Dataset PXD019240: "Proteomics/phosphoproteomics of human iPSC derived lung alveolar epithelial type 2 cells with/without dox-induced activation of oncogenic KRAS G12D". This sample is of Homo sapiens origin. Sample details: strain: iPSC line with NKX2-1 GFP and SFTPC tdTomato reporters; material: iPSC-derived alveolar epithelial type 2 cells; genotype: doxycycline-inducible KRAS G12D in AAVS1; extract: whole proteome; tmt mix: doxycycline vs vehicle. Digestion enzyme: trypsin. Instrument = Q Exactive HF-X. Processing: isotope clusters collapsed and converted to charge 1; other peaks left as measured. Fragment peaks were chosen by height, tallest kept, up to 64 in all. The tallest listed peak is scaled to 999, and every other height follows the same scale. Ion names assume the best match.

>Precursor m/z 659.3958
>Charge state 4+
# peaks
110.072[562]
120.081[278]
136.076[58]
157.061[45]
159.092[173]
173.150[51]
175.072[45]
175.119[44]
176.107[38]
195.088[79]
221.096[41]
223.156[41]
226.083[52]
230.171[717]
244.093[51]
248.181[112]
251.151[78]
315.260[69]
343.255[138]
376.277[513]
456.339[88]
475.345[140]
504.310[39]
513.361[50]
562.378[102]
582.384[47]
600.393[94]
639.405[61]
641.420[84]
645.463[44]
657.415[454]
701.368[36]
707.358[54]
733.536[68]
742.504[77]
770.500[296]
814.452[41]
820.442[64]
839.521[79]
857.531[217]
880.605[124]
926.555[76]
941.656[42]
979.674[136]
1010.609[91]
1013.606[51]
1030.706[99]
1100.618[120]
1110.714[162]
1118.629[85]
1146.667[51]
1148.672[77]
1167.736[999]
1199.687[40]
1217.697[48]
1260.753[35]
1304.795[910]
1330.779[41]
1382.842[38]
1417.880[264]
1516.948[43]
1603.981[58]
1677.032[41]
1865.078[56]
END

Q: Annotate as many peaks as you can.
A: 376.277 -> y1 +K(tmt) | 733.536 -> y2 +K(tmt) | 880.605 -> y3 +F | 979.674 -> y4 +V | 1110.714 -> y5 +M | 1167.736 -> y6 +G | 1304.795 -> y7 +H | 1417.880 -> y8 +L | 1516.948 -> y9 +V | 1603.981 -> y10 +S | 1865.078 -> y13 +SSS | 1146.667 -> y18^2+ | 343.255 -> b1 +(tmt)-I | 456.339 -> b2 +L | 513.361 -> b3 +G | 600.393 -> b4 +S | 657.415 -> b5 +G | 770.500 -> b6 +I | 857.531 -> b7 +S | 1118.629 -> b10 +SSS | 1217.697 -> b11 +V | 1330.779 -> b12 +L | 582.384 -> b4-H2O | 639.405 -> b5-H2O | 839.521 -> b7-H2O | 926.555 -> b8-H2O | 1100.618 -> b10-H2O | 1199.687 -> b11-H2O | 315.260 -> a1 | 742.504 -> a6 | 157.061 -> int(SS-H2O) | 175.072 -> int(SS) | 195.088 -> int(HG) | 223.156 -> int(LH-CO) | 251.151 -> int(LH) | 110.072 -> H immonium | 120.081 -> F immonium | 230.171 -> intact tag

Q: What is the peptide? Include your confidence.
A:
- (tmt)-ILGSGISSSSVLHGMVFK(tmt)K(tmt)	almost certain, 99%

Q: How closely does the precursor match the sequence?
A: Taking 659.3960 as the calculated m/z, the error equals -0.2 ppm.

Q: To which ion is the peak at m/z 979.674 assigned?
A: What appears at m/z 979.674 is y4, namely the last 4 residues (VFKK), charge 1+.